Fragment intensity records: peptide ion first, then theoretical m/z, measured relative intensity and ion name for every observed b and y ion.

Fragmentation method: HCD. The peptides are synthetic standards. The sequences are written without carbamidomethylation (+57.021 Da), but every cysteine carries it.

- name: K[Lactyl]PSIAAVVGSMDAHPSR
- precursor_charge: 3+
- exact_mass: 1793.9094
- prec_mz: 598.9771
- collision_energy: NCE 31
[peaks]
[175.119, 999] = y1
[193.108, 30] = b3 2+
[262.151, 105] = y2
[298.176, 268] = b2
[341.667, 41] = y6 2+
[359.204, 235] = y3
[370.221, 178] = b7 2+
[385.208, 118] = b3
[479.214, 185] = y9 2+
[498.292, 66] = b4
[528.748, 133] = y10 2+
[557.302, 59] = b11 2+
[567.300, 282] = y5
[569.329, 203] = b5
[578.282, 67] = y11 2+
[613.801, 96] = y12 2+
[640.366, 455] = b6
[649.320, 173] = y13 2+
[682.327, 197] = y6
[705.862, 109] = y14 2+
[718.864, 24] = b14 2+
[739.435, 140] = b7
[767.390, 66] = b15 2+
[838.503, 22] = b8
[900.399, 47] = y8
[957.421, 364] = y9
[1056.489, 205] = y10
[1155.557, 20] = y11
[1299.661, 25] = b13

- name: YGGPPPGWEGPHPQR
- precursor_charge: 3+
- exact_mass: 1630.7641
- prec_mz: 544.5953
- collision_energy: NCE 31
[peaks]
[175.119, 946] = y1
[221.092, 307] = b2
[278.114, 149] = b3
[303.178, 83] = y2
[346.185, 236] = y6 2+
[400.230, 291] = y3
[472.219, 102] = b5
[503.746, 36] = y8 2+
[532.257, 203] = y9 2+
[537.289, 16] = y4
[569.272, 74] = b6
[580.783, 743] = y10 2+
[626.293, 42] = b7
[629.310, 999] = y11 2+
[634.342, 55] = y5
[677.836, 348] = y12 2+
[691.363, 127] = y6
[706.347, 567] = y13 2+
[734.858, 119] = y14 2+
[820.406, 113] = y7
[1063.507, 30] = y9
[1160.560, 123] = y10
[1257.612, 9] = y11

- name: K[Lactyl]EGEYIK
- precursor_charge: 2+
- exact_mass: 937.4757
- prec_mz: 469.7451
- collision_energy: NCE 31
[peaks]
[147.113, 886] = y1
[260.197, 220] = y2
[330.166, 289] = b2
[387.187, 33] = b3
[423.260, 135] = y3
[516.230, 321] = b4
[552.303, 26] = y4
[609.324, 999] = y5
[679.293, 117] = b5
[738.367, 621] = y6
[792.377, 12] = b6

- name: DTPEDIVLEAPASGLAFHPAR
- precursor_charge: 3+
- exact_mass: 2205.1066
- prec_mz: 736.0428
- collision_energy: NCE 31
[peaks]
[175.119, 338] = y1
[217.082, 155] = b2
[240.638, 31] = y4 2+
[314.135, 22] = b3
[314.172, 136] = y5 2+
[343.209, 772] = y3
[349.690, 6] = y6 2+
[406.232, 34] = y7 2+
[434.743, 34] = y8 2+
[443.177, 100] = b4
[478.259, 138] = y9 2+
[480.268, 408] = y4
[513.778, 32] = y10 2+
[558.204, 49] = b5
[562.304, 999] = y11 2+
[597.823, 179] = y12 2+
[627.336, 315] = y5
[662.344, 114] = y13 2+
[671.288, 178] = b6
[698.373, 516] = y6
[718.886, 184] = y14 2+
[768.420, 278] = y15 2+
[770.357, 90] = b7
[811.457, 69] = y7
[868.479, 227] = y8
[882.476, 77] = y17 2+
[883.441, 25] = b8
[955.511, 343] = y9
[995.523, 36] = y19 2+
[1012.483, 34] = b9
[1026.548, 144] = y10
[1123.601, 690] = y11
[1194.638, 284] = y12
[1323.680, 236] = y13
[1436.765, 107] = y14

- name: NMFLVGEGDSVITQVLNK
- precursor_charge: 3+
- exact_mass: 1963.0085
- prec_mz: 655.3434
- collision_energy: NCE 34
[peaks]
[147.113, 314] = y1
[246.091, 414] = b2
[261.156, 524] = y2
[374.240, 418] = y3
[393.159, 937] = b3
[473.308, 287] = y4
[506.243, 398] = b4
[601.367, 233] = y5
[605.312, 155] = b5
[662.333, 80] = b6
[702.414, 892] = y6
[815.499, 999] = y7
[914.567, 111] = y8
[1001.599, 145] = y9
[1359.711, 103] = y13

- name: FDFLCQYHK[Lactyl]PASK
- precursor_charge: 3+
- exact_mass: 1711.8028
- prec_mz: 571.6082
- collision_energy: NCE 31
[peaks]
[147.113, 630] = y1
[234.145, 423] = y2
[263.103, 885] = b2
[305.182, 118] = y3
[402.235, 999] = y4
[410.171, 133] = b3
[451.740, 97] = y7 2+
[602.351, 298] = y5
[739.410, 285] = y6
[902.473, 215] = y7
[1030.532, 522] = y8

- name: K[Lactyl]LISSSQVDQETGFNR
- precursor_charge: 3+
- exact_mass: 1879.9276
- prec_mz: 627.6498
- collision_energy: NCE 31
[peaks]
[175.119, 999] = y1
[289.162, 205] = y2
[314.207, 691] = b2
[427.292, 367] = b3
[493.252, 576] = y4
[514.324, 72] = b4
[594.299, 440] = y5
[597.281, 36] = y10 2+
[601.356, 118] = b5
[684.313, 46] = y12 2+
[688.388, 117] = b6
[723.342, 299] = y6
[816.446, 227] = b7
[851.401, 269] = y7
[966.428, 326] = y8
[1065.496, 34] = y9
[1158.600, 97] = b10

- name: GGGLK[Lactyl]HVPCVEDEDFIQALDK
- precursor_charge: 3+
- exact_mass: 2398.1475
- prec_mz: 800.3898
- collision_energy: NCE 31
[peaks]
[115.050, 100] = b2
[147.113, 649] = y1
[172.072, 76] = b3
[262.140, 424] = y2
[344.205, 32] = y6 2+
[361.203, 167] = b7 2+
[375.224, 388] = y3
[409.730, 46] = b8 2+
[446.261, 360] = y4
[475.253, 137] = y8 2+
[539.279, 21] = b10 2+
[539.774, 50] = y9 2+
[574.320, 443] = y5
[603.800, 40] = b11 2+
[622.331, 230] = b6
[661.314, 70] = b12 2+
[661.809, 142] = y11 2+
[687.404, 563] = y6
[711.343, 12] = y12 2+
[721.399, 999] = b7
[725.835, 76] = b13 2+
[818.452, 46] = b8
[834.472, 172] = y7
[839.885, 36] = y14 2+
[949.499, 343] = y8
[1078.542, 102] = y9
[1193.568, 414] = y10
[1322.611, 244] = y11
[1421.679, 126] = y12
[1712.758, 26] = b15

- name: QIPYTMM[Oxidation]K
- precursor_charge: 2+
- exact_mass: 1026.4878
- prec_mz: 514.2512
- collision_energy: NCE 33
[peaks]
[147.113, 142] = y1
[242.150, 216] = b2
[294.148, 242] = y2
[393.680, 508] = y6 2+
[425.189, 185] = y3
[526.236, 320] = y4
[689.300, 250] = y5
[786.352, 999] = y6

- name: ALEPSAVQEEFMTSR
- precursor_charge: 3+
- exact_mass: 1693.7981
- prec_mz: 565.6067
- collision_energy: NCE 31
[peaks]
[175.119, 999] = y1
[185.128, 813] = b2
[262.151, 96] = y2
[314.171, 24] = b3
[321.157, 25] = y5 2+
[363.199, 418] = y3
[494.239, 232] = y4
[498.256, 103] = b5
[569.293, 114] = b6
[641.308, 657] = y5
[668.361, 328] = b7
[770.350, 362] = y6
[899.393, 550] = y7
[925.463, 43] = b9
[1027.451, 63] = y8
[1126.520, 109] = y9
[1197.557, 52] = y10